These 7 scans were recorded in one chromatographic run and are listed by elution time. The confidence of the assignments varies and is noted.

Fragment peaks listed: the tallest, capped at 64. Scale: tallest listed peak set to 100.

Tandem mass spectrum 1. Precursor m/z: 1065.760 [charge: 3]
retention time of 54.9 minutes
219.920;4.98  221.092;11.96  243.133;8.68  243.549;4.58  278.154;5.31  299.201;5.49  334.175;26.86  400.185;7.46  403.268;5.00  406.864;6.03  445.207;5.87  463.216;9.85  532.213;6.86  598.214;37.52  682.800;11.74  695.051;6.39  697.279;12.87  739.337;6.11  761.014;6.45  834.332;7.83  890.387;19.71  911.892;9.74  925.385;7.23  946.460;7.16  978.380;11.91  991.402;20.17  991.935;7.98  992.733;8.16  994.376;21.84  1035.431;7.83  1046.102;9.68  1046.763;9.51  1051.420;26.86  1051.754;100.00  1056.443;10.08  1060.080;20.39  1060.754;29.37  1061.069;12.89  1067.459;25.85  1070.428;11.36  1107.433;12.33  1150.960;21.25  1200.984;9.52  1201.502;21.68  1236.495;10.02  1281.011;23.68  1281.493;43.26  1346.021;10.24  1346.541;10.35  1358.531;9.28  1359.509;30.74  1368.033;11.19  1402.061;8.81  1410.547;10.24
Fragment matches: 278.154 is y2, 598.214 is y4, 682.800 is y10(2+), 697.279 is y5, 834.332 is y6, 890.387 is y14(2+), 991.402 is y16(2+), 994.376 is y7, 1060.080 is prec-17(3+), 1200.984 is y20(2+), 1236.495 is y9, 1281.011 is y21(2+)
Leading candidate: (+43.01)-YGLEEC(+57.02)TC(+57.02)ASSDGKDDKELC(+57.02)HVC(+57.02)C(+57.02)MK (85%)
Cleavages seen: 11 of 25
Measured neutral mass: 3194.258 Da

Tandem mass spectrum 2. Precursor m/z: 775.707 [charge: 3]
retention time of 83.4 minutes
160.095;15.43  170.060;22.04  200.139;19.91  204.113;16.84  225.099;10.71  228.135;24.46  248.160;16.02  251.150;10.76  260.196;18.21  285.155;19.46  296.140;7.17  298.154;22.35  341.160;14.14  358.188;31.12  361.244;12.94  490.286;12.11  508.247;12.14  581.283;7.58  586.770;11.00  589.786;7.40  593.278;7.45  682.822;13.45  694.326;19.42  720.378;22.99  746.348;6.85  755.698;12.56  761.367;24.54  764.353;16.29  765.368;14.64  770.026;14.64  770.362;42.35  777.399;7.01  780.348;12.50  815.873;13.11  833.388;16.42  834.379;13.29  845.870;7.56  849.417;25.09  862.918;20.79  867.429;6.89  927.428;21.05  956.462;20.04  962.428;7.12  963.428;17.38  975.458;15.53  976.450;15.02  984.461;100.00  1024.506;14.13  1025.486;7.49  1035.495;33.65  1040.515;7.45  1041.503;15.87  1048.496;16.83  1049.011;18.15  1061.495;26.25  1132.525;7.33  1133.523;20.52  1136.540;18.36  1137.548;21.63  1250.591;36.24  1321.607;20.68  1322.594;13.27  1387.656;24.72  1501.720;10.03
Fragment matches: 260.196 is y2, 341.160 is b2-17, 358.188 is b2, 361.244 is y3, 490.286 is y4, 586.770 is b9-17(2+), 694.326 is y11(2+), 720.378 is y6, 770.026 is prec-17(3+), 849.417 is y7, 862.918 is y14(2+), 975.458 is y16-18(2+), 984.461 is y16(2+), 1035.495 is y8, 1048.496 is y17(2+), 1136.540 is y9, 1137.548 is y9 M+1, 1250.591 is y10, 1387.656 is y11
Leading candidate: (+43.01)-WKGWSHIHNTWETEETLK (98%)
Cleavages seen: 12 of 17
Measured neutral mass: 2324.099 Da

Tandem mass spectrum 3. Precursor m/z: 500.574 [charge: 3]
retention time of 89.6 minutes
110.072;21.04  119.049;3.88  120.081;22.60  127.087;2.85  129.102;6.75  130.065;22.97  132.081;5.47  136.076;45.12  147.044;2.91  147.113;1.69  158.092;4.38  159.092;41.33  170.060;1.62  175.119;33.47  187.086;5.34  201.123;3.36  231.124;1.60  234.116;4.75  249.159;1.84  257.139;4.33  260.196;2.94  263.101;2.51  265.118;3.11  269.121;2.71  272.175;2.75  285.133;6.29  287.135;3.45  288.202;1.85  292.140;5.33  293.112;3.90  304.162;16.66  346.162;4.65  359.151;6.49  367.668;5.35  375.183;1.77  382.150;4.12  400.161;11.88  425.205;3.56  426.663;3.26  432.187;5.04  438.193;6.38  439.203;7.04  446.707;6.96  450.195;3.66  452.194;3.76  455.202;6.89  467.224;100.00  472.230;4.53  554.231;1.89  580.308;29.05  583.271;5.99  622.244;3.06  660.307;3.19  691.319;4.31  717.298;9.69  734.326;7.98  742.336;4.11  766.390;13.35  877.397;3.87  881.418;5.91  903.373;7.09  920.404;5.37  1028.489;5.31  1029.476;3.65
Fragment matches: 110.072 is imm H, 120.081 is imm F, 136.076 is imm Y, 158.092 is y1-17, 159.092 is imm W, 175.119 is y1, 234.116 is y3(2+), 257.139 is internal HF-28, 263.101 is internal FD, 265.118 is internal YE-28, 285.133 is internal HF, 287.135 is y2-17, 293.112 is internal YE, 304.162 is y2, 359.151 is b5-17(2+), 367.668 is b5(2+), 375.183 is y5-17(2+), 400.161 is internal HFD, 450.195 is y3-17, 452.194 is b6-17(2+), 455.202 is b3-17, 467.224 is y3, 472.230 is b3, 580.308 is y4, 583.271 is y8(2+), 717.298 is b5-17, 734.326 is b5, 766.390 is y5, 881.418 is y6, 903.373 is b6-17, 920.404 is b6, 1028.489 is y7
Leading candidate: (+43.01)-YKHFDWLYER (99%)
Cleavages seen: 8 of 9
Measured neutral mass: 1498.700 Da

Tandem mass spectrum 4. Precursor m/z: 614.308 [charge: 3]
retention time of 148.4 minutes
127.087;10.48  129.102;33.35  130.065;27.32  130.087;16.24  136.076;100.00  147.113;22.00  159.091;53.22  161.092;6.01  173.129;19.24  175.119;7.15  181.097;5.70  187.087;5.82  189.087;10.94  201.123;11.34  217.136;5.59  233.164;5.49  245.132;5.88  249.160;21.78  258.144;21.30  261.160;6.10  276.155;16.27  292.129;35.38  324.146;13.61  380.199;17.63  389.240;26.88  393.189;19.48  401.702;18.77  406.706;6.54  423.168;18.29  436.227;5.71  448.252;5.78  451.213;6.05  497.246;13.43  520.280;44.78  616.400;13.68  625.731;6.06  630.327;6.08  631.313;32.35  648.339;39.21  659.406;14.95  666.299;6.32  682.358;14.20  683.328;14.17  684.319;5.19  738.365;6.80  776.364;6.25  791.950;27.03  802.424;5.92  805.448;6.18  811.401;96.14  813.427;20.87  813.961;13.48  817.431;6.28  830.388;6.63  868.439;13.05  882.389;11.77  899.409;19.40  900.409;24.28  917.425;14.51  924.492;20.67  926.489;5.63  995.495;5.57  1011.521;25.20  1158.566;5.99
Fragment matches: 129.102 is y1-18, 130.087 is y1-17, 136.076 is imm Y, 147.113 is y1, 159.091 is imm W, 173.129 is internal SI-28, 201.123 is internal SI, 217.136 is internal ML-28, 245.132 is internal ML, 258.144 is y2-18, 276.155 is y2, 292.129 is internal YQ, 324.146 is internal HW, 389.240 is y3, 423.168 is internal YQM, 497.246 is b4, 520.280 is y4, 630.327 is y5-18, 631.313 is y5-17, 648.339 is y5, 666.299 is b5-17, 683.328 is b5, 811.401 is y6, 830.388 is b6, 899.409 is b7-18, 900.409 is b7-17, 917.425 is b7, 924.492 is y7, 1011.521 is y8
Leading candidate: (+43.01)-STKHWFSIYQMLEK (98%)
Cleavages seen: 10 of 13
Measured neutral mass: 1839.902 Da

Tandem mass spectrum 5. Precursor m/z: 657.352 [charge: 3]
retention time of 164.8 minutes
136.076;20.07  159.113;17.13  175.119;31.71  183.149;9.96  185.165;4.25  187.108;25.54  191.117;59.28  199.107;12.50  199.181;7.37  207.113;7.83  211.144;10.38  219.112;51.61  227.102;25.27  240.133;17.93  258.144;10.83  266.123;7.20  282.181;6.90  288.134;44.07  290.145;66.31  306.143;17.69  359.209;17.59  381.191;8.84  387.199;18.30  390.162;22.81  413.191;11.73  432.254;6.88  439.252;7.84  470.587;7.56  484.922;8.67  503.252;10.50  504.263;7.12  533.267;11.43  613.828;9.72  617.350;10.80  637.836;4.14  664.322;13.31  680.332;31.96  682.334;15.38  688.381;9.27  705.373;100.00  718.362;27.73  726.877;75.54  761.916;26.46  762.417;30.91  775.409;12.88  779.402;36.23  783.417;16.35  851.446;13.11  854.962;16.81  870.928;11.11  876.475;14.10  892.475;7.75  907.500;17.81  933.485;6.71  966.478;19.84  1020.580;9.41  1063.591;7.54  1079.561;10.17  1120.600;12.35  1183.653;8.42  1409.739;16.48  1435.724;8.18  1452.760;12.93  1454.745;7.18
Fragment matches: 136.076 is imm Y, 175.119 is y1, 240.133 is internal ASV-18, 258.144 is internal ASV, 290.145 is y2, 390.162 is internal PEY, 439.252 is internal VLPE, 503.252 is internal LPEY, 533.267 is y4, 680.332 is y5, 705.373 is y11(2+), 761.916 is y12(2+), 762.417 is y12(2+) M+1, 779.402 is y6, 854.962 is y14(2+), 907.500 is y7, 1020.580 is y8, 1183.653 is y9, 1409.739 is y11
Leading candidate: (+43.01)-FASVLPEYLKVFKDDR (70%) or FASVLPEYLK(+43.01)VFKDDR (25%)
Measured neutral mass: 1969.034 Da

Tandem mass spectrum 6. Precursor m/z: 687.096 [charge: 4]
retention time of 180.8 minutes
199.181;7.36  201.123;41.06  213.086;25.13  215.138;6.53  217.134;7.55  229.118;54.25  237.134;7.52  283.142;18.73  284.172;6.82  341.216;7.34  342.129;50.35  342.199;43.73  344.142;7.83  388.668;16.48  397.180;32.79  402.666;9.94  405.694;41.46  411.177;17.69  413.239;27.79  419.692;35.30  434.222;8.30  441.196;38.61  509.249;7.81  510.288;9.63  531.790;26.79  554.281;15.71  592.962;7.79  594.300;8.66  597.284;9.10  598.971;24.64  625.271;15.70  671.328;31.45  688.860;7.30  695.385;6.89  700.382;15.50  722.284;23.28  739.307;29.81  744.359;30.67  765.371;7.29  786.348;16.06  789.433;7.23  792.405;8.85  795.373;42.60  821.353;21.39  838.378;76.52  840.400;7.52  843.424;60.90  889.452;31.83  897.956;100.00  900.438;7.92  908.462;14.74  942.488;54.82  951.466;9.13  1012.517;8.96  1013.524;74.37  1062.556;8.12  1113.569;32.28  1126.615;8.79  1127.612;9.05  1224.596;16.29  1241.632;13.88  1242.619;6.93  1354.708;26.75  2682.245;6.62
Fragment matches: 284.172 is y2, 341.216 is internal VLQ, 342.129 is internal PDE, 342.199 is internal EVL, 411.177 is b7-17(2+), 419.692 is b7(2+), 441.196 is internal PDEV, 554.281 is internal PDEVL, 598.971 is y15(3+), 625.271 is b5, 671.328 is y5, 722.284 is b6-17, 739.307 is b6, 744.359 is b13-17(2+), 786.348 is y6, 792.405 is b20(3+), 821.353 is b7-17, 838.378 is b7, 889.452 is y15-17(2+), 897.956 is y15(2+), 951.466 is b8, 1012.517 is y8, 1113.569 is y9, 1224.596 is y10-17, 1241.632 is y10, 1242.619 is y21-17(2+), 1354.708 is y11
Leading candidate: (+43.01)-SNHDKNVIPDEVLQTLLDHYSHK (99%)
Cleavages seen: 12 of 22
Measured neutral mass: 2744.355 Da

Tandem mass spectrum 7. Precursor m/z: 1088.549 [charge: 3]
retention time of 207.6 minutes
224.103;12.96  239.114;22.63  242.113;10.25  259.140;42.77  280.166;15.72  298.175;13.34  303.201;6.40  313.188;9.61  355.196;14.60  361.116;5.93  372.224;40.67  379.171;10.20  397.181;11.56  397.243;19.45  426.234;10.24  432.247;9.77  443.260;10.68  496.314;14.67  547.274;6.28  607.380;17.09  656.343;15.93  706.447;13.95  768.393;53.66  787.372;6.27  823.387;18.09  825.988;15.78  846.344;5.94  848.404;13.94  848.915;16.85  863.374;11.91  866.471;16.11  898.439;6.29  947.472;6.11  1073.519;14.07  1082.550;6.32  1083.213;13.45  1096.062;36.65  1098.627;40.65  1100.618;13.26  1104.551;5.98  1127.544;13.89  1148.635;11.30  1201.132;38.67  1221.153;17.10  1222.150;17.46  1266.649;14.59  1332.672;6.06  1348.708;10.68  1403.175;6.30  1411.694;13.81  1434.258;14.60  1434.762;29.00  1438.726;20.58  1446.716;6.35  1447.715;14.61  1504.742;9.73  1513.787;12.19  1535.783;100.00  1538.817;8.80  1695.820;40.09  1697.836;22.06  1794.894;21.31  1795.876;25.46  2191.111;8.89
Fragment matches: 242.113 is b2-17, 259.140 is b2, 280.166 is internal LPS-18, 298.175 is internal LPS, 303.201 is y3, 355.196 is b3-17, 361.116 is internal AEC(+57.02), 372.224 is b3, 397.243 is internal PSLV, 426.234 is b4-17, 432.247 is y4, 443.260 is b4, 496.314 is internal PSLVV, 547.274 is y5, 607.380 is internal PLPSLV, 656.343 is internal PSLVVC(+57.02), 768.393 is y14(2+), 846.344 is b7-17, 848.404 is y15(2+), 863.374 is b7, 947.472 is y17(2+), 1073.519 is b9, 1082.550 is prec-18(3+), 1096.062 is y20(2+), 1127.544 is y10, 1201.132 is y22(2+), 1266.649 is y23(2+), 1438.726 is y13, 1446.716 is y26(2+), 1535.783 is y14, 1695.820 is y15, 1794.894 is y16, 2191.111 is y20
Leading candidate: (+43.01)-SKLAEC(+57.02)MPLPSLVVC(+57.02)PPTLTGHWVDEVGK (99%)
Cleavages seen: 15 of 28
Measured neutral mass: 3262.625 Da

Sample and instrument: Sampled organism(s): Homo sapiens. Enzymatic digestion was performed using trypsin. The method of fragmentation was HCD.